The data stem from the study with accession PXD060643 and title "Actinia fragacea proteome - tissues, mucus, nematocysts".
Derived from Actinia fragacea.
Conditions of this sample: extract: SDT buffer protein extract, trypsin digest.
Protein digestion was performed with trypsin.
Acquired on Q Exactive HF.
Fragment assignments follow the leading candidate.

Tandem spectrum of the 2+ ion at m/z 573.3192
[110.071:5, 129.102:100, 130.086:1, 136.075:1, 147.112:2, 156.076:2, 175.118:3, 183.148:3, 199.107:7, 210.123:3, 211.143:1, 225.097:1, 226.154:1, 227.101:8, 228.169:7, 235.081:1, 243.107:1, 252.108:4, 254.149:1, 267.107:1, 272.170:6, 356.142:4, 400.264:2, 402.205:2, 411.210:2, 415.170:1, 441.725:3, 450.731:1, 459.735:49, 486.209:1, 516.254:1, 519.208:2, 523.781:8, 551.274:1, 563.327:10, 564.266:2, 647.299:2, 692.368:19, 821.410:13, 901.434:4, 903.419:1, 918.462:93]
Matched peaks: 175.118 [y1+], 272.170 [y2+], 400.264 [y3+], 563.327 [y4+], 692.368 [y5+], 821.410 [y6+], 411.210 [y6++], 918.462 [y7+], 459.735 [y7++], 523.781 [y8++], 228.169 [b2+], 402.205 [y6-H2O++], 901.434 [y7-NH3+], 450.731 [y7-H2O++], 211.143 [b2-NH3+], 199.107 [int. PE-CO], 226.154 [int. KP], 227.101 [int. PE], 356.142 [int. PEE], 519.208 [int. PEEY], 647.299 [int. PEEYK], 136.075 [imm(Y)]
Proposed peptides:
1) VKPEEYKPR | 99%
Molecular formula: C52H84N14O15
Error: -0.2 ppm
Explained intensity: 65%
Backbone bonds with an ion: 8 of 8
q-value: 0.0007
Source protein: Gelsolin-like protein 1 isoform X1 (LOC116300252, A0A6P8IE70)